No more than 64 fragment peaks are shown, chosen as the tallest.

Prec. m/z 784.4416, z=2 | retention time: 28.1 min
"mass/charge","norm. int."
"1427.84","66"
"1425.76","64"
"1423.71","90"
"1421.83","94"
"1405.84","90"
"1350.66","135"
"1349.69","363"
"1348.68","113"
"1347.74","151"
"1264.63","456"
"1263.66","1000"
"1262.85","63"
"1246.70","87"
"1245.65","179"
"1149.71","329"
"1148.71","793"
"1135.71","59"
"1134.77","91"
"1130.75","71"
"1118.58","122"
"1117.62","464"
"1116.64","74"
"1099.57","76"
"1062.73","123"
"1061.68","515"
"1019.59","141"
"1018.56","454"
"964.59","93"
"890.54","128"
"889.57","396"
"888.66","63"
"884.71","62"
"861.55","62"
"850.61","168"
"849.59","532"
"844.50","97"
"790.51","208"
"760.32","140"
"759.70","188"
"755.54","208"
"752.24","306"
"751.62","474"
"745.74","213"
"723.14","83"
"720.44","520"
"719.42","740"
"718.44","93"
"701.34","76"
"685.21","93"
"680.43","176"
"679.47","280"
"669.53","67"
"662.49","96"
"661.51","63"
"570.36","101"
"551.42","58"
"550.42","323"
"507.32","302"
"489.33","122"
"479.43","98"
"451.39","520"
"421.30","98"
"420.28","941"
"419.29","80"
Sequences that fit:
  (+304.21)-DSPDAVEVK(+304.21) (firm, 99%)
Modifications: an iTRAQ 8-plex tag on the N-terminus and an iTRAQ 8-plex tag on K9
Mass error: -1.8 ppm
Bond coverage: 8 of 8
From protein: General transcription factor II-I repeat domain-containing protein 1 (Gtf2ird1, A0A0G2K5X2)
Neutral mass: 1566.869 Da
Fragment annotation:
- b1, 420.28
- y8, 1148.71
- b4, 719.42
- y5, 849.59
- y1, 451.39
- y7, 1061.68
- b8, 1117.62
- b7, 1018.56
- b6, 889.57
- y8+i, 1149.71
- y2, 550.42
- b2, 507.32
- y3, 679.47
- b5, 790.51
- y5+i, 850.61
- b7+i, 1019.59
- b6+i, 890.54
- y7+i, 1062.73
- b8+i, 1118.58
- b2-18, 489.33
- a2, 479.43
- b1+i, 421.30
- y3-17, 662.49
- y6, 964.59
- b8-18, 1099.57
- b4-18, 701.34
- y8-18, 1130.75
- y3-18, 661.51
- a6, 861.55
- y2+i, 551.42

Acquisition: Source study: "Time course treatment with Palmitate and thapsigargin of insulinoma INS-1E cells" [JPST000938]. The sample analysed here came from Rattus rattus. Conditions of this sample: material: INS-1E insulinoma cells; strain: INS-1E. Protease: trypsin. Fragment spectra were generated by CID and measured on LTQ Orbitrap Velos. Expect fragment mass errors of up to 0.5 m/z.